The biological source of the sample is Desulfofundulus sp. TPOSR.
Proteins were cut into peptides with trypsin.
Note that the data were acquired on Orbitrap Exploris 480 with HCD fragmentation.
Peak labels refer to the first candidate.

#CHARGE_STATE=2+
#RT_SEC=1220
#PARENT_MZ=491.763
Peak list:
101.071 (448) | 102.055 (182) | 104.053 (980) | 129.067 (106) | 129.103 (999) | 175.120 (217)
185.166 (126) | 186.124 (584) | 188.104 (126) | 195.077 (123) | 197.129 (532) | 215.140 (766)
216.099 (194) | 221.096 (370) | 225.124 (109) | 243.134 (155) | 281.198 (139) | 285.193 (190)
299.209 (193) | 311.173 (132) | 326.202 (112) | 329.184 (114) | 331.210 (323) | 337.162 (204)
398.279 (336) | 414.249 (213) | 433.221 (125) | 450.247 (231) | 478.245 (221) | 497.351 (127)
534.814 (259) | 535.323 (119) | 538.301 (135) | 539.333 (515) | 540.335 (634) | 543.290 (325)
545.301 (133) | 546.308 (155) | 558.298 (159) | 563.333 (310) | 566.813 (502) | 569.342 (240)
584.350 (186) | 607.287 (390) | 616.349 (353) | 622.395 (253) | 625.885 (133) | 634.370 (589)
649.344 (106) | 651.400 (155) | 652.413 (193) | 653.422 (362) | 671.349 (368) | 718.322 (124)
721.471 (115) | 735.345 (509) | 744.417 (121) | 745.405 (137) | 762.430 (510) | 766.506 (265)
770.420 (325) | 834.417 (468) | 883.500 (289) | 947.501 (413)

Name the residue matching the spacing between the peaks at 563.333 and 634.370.
They sit 71.037 apart, and that matches alanine (A) (residue mass 71.037).

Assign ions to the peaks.
104.05: immonium M; 634.37: b6; 762.43: b7; 101.07: a1; 221.10: y2; 563.33: b5; 450.25: b4; 337.16: b3; 546.31: b5-NH3; 745.41: b7-NH3; 433.22: b4-NH3; 744.42: b7-H2O

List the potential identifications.
QAHILAQMA
Reliability: high

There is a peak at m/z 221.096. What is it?
The peak at m/z 221.096 is assigned to y2, which represents the last 2 residues (MA), charge 1+.

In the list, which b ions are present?
b3, b4, b5, b6 and b7.

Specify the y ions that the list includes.
y2.

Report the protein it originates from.
Rubredoxin-like domain-containing protein (SAMN02745219_03240, A0A1M6LTJ8, Desulfofundulus thermosubterraneus), residues 88 to 96.